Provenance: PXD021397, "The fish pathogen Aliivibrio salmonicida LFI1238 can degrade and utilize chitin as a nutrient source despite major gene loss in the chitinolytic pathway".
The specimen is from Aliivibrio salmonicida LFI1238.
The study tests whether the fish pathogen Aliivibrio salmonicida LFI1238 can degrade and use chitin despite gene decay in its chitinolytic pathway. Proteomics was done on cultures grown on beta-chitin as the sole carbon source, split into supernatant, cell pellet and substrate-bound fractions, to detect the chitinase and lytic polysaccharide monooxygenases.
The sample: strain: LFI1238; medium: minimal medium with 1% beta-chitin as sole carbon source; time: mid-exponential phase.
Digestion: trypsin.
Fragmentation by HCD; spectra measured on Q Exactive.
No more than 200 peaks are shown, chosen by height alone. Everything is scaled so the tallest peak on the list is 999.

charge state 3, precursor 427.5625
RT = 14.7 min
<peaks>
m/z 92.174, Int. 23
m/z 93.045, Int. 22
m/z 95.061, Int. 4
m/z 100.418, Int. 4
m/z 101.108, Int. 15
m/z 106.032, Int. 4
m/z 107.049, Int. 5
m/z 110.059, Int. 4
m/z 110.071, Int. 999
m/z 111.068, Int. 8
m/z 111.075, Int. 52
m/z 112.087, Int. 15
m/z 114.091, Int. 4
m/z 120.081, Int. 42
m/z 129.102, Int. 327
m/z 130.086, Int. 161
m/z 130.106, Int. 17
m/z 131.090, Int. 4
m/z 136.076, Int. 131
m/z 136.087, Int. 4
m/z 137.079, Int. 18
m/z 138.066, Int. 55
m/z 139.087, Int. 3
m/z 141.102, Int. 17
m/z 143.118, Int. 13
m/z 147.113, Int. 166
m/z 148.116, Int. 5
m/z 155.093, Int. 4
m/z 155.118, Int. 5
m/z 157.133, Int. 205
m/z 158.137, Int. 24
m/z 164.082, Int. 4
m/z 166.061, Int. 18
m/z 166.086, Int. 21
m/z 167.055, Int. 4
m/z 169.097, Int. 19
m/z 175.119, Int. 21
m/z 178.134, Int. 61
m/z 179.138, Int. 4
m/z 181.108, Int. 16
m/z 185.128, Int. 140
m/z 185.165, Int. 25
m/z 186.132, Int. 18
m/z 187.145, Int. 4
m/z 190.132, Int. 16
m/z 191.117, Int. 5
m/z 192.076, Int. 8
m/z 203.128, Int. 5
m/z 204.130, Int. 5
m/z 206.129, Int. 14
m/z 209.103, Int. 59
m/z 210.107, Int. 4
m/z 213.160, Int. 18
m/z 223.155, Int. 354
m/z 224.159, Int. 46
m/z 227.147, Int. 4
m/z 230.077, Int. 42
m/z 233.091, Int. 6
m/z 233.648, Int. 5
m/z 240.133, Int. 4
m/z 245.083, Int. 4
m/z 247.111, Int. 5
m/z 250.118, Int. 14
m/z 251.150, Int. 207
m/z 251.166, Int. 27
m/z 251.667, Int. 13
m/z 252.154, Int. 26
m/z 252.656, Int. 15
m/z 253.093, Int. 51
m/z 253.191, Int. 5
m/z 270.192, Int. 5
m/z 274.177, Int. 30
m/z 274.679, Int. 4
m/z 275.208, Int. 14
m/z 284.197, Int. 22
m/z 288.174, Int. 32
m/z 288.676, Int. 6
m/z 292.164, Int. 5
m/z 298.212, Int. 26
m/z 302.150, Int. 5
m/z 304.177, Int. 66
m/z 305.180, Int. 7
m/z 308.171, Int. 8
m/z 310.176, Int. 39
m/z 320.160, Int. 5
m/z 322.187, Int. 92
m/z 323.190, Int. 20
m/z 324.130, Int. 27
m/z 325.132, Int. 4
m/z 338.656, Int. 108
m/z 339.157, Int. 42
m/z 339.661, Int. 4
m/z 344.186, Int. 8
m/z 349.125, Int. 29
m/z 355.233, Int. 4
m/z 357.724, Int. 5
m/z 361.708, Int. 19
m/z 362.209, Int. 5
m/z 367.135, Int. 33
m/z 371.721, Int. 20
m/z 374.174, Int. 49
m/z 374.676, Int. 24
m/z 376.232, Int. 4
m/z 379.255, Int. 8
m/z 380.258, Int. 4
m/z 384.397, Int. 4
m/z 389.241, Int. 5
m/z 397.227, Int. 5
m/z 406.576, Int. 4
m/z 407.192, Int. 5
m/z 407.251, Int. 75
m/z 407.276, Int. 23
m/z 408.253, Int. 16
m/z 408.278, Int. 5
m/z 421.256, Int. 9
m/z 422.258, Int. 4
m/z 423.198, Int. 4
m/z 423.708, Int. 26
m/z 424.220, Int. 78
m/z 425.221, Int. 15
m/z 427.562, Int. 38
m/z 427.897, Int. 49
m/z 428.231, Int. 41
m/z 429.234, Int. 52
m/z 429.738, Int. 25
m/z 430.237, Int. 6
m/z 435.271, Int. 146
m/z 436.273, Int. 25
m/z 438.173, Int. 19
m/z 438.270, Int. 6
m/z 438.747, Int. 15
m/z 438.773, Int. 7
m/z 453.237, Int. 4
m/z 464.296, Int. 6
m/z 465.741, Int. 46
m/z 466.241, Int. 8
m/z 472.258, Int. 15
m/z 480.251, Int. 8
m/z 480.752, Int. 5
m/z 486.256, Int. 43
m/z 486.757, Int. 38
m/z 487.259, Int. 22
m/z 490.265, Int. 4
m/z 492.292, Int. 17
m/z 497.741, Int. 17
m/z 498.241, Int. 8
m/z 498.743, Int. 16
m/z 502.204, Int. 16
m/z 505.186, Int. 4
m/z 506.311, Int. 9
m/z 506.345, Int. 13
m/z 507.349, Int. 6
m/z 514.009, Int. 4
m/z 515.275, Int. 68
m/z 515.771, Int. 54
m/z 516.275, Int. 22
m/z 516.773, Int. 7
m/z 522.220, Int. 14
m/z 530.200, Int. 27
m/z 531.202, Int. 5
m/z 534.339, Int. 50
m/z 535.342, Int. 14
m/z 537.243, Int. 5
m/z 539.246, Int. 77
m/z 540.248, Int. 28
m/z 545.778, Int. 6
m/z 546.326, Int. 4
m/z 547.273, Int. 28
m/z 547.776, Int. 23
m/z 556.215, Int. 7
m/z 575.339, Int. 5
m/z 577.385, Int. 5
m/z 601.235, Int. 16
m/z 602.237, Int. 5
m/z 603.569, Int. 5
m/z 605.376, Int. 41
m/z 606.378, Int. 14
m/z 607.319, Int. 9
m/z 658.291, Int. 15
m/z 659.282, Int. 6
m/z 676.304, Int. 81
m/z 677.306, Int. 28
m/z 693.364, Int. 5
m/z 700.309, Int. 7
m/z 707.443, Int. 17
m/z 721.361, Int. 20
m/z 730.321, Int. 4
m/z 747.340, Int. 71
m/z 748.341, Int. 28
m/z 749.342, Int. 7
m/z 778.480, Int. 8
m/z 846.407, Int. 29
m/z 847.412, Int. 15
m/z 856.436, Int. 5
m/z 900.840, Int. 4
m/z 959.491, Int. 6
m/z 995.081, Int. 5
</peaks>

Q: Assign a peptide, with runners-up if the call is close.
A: HIALVAHDNYK (99%)

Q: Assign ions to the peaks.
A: 101.108: immonium K, 110.071: immonium H, 111.075: immonium H iso1, 129.102: y1-18, 130.086: y1-17, 130.106: y1-18 iso1, 131.090: y1-17 iso1, 136.076: immonium Y, 137.079: immonium Y iso1, 147.113: y1, 148.116: y1 iso1, 157.133: internal IA-28, 158.137: internal IA-28 iso1, 181.108: internal AH-28, 185.128: internal IA, 185.165: internal LV-28, 186.132: internal IA iso1, 209.103: internal AH, 210.107: internal AH iso1, 213.160: internal LV, 223.155: a2, 224.159: a2 iso1, 230.077: internal DN, 251.150: b2, 252.154: b2 iso1, 253.093: internal HD, 284.197: internal ALV, 292.164: y2-18, 298.212: internal IAL, 304.177: b3-18, 305.180: b3-18 iso1, 308.171: internal VAH, 310.176: y2, 322.187: b3, 323.190: b3 iso1, 324.130: internal AHD, 325.132: internal AHD iso1, 338.656: y5^2+, 339.157: y5^2+ iso1, 339.661: y5^2+ iso2, 355.233: internal ALVA, 367.135: internal HDN, 371.721: b7^2+, 374.174: y6^2+, 374.676: y6^2+ iso1, 407.192: y3-17, 407.276: a4, 408.278: a4 iso1, 421.256: internal LVAH, 422.258: internal LVAH iso1, 423.198: internal VAHD, 423.708: y7^2+, 424.220: y3, 425.221: y3 iso1, 427.562: p^3+, 427.897: p^3+ iso1, 428.231: p^3+ iso2, 429.234: b8^2+, 429.738: b8^2+ iso1, 430.237: b8^2+ iso2, 435.271: b4, 436.273: b4 iso1, 438.173: internal AHDN, 480.251: y8^2+, 480.752: y8^2+ iso1, 486.256: b9^2+, 486.757: b9^2+ iso1, 487.259: b9^2+ iso2, 506.345: a5, 507.349: a5 iso1, 522.220: y4-17, 530.200: internal HDNY, 531.202: internal HDNY iso1, 534.339: b5, 535.342: b5 iso1, 539.246: y4, 540.248: y4 iso1, 577.385: a6, 605.376: b6, 606.378: b6 iso1, 658.291: y5-18, 659.282: y5-17, 676.304: y5, 677.306: y5 iso1, 730.321: y6-17, 747.340: y6, 748.341: y6 iso1, 749.342: y6 iso2, 846.407: y7, 847.412: y7 iso1, 959.491: y8
Looks chimeric with: RLHPAFATLKK, 3+, precursor 427.93. Ions: 270.192: b2, 275.208: y2, 407.251: b3, 575.339: b5, 707.443: y6, 778.480: y7